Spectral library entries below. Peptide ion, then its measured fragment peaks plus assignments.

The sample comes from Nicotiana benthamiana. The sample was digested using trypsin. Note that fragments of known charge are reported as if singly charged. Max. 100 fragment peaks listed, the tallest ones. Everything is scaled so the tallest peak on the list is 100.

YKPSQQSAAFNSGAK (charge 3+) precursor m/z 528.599
(101.071 8) imm(Q)
(102.055 4)
(110.071 5)
(113.071 1)
(120.081 5) imm(F)
(129.102 46) y1-H2O
(130.086 3) y1-NH3
(131.081 3)
(136.076 16) imm(Y)
(141.066 2)
(143.081 3)
(147.113 7) y1
(157.097 2)
(158.092 19)
(159.076 6)
(161.092 7)
(171.076 3)
(173.128 3)
(175.119 6)
(185.092 2)
(186.087 18)
(187.144 2)
(189.087 7)
(191.118 2)
(195.088 2)
(197.103 2)
(200.139 8) y2-H2O
(201.124 2) y2-NH3
(214.129 2)
(216.098 2)
(240.134 2)
(248.160 2)
(249.160 2)
(258.157 3)
(271.174 2)
(275.171 3) y3
(282.144 3)
(292.165 7) b2
(295.141 2)
(299.171 17)
(300.119 4)
(303.178 3)
(311.171 3)
(313.150 3)
(329.179 3)
(362.204 4) y4
(379.178 2)
(379.661 1)
(386.204 3)
(401.202 3) b7-H2O++
(416.261 4)
(441.209 3)
(466.208 6)
(476.246 6) b4
(484.277 2)
(516.316 4)
(531.252 4)
(545.304 2)
(595.250 14)
(595.346 2)
(604.308 4) b5
(623.314 12) y6
(629.395 4)
(636.346 5)
(637.350 8)
(694.311 4)
(694.353 13) y7
(728.467 5)
(737.391 4)
(738.397 14)
(744.344 3)
(758.313 41)
(765.388 12) y8
(771.400 3)
(807.399 9)
(810.440 3)
(843.417 4)
(844.505 5)
(849.427 2)
(852.419 13) y9
(855.476 4)
(857.508 15)
(866.436 2)
(867.438 11)
(871.395 18)
(897.468 3)
(936.466 3)
(944.469 2)
(952.420 7)
(954.477 5)
(962.466 2) y10-H2O
(963.459 2) y10-NH3
(980.480 2) y10
(1037.534 10)
(1056.532 6)
(1057.625 100)
(1274.604 3) y13-H2O
(1292.618 5) y13
(1420.712 2) y14
(1583.729 5)
Reliability: 0.99

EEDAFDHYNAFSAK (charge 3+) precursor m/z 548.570
(102.055 1) a1
(110.071 2) imm(H)
(120.081 100) imm(F)
(129.102 2) y1-H2O
(136.076 6) imm(Y)
(147.113 2) y1
(175.119 2)
(182.081 8)
(193.097 22)
(195.076 1)
(213.087 1)
(221.092 34)
(223.107 1)
(241.082 2) b2-H2O
(283.144 4)
(311.139 2)
(323.139 9)
(329.149 73)
(356.108 2) b3-H2O
(368.160 12)
(531.223 7)
(800.391 2) y7
(937.451 2) y8
(988.520 2)
(1021.485 1)
(1052.479 2) y9
(1153.522 1)
(1199.548 3) y10
(1270.586 2) y11
(1385.609 3) y12
Reliability: 0.99